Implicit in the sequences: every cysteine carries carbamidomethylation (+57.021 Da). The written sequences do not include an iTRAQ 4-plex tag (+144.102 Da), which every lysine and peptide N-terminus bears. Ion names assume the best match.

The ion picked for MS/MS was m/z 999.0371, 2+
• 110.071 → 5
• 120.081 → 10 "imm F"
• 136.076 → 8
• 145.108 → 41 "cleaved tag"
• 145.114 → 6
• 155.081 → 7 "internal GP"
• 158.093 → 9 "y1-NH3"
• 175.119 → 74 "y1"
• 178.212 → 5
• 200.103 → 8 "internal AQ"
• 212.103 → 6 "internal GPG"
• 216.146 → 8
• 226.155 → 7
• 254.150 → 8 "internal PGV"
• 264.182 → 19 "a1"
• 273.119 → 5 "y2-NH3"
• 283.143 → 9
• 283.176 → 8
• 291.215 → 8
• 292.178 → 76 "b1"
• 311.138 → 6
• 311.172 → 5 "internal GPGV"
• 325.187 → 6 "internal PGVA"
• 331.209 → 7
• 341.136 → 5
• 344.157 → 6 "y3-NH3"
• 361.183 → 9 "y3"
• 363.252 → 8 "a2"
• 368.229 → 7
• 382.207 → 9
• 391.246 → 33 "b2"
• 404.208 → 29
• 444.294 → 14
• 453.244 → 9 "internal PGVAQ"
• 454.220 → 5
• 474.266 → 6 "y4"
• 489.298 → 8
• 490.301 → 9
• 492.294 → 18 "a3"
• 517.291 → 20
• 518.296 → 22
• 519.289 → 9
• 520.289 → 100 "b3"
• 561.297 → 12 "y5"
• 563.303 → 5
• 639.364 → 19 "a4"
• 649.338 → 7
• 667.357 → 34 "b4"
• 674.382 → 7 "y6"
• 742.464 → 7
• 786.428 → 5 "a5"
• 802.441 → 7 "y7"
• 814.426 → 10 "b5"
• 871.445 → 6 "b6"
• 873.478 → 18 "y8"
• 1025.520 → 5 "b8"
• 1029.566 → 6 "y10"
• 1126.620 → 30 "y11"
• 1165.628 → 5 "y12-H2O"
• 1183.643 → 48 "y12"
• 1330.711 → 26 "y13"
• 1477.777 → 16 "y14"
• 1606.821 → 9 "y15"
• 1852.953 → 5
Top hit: FVEFFGPGVAQLSIADR
How sure: 99%
Modified residues: only the fixed ones
Precursor error: +2.8 ppm
Share of listed intensity explained: 75%
Cleavages seen: 15 of 16
Protein: Cytoplasmic aconitate hydratase (Aco1, P28271)
Residues: 277-293
Stretches of unproven order: A15-D16

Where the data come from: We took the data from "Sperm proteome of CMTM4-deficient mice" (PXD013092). The sample material stems from Mus musculus. The sample: material: sperm; itraq mix: Cmtm4 knockout and wild type. Proteins were digested with trypsin. The instrument in this experiment was Q Exactive.